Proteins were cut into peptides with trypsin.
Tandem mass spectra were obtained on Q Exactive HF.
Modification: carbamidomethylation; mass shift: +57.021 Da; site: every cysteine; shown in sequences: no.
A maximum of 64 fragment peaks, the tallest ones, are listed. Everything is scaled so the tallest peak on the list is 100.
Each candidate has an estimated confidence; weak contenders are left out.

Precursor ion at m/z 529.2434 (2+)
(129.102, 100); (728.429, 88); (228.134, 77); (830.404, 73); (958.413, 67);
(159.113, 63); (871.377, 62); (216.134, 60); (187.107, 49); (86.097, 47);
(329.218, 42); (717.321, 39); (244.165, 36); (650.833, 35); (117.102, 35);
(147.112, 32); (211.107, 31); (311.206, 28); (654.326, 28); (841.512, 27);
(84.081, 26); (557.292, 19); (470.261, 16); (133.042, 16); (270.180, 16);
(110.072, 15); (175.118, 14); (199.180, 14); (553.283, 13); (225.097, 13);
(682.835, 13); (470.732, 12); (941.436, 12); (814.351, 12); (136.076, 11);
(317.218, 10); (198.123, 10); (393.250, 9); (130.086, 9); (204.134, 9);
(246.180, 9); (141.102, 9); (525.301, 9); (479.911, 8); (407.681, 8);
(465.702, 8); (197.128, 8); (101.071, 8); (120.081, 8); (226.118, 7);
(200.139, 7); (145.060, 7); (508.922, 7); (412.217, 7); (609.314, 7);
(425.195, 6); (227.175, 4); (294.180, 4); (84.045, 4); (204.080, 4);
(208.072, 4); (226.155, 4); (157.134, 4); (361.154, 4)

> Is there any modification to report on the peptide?
The answer is no.

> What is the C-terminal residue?
K = lysine.

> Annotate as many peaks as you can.
mz,ion
84.081,immonium K-NH3
120.081,immonium F
129.102,y1-H2O
130.086,y1-NH3
133.042,immonium C(cam)
147.112,y1
159.113,a2
187.107,b2
216.134,a3
226.118,b3-H2O
246.180,y2
393.250,y3
407.681,y6++
553.283,y4
654.326,y5
814.351,y6
871.377,y7
958.413,y8

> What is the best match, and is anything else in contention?
VSGCTCFVK 0.99
Probable co-eluting peptide: VQICSPEPK, 2+, precursor 529.27. Ions: b2 228.134, y2 244.165, y4 470.261, y5 557.292, y6 717.321, y7 830.404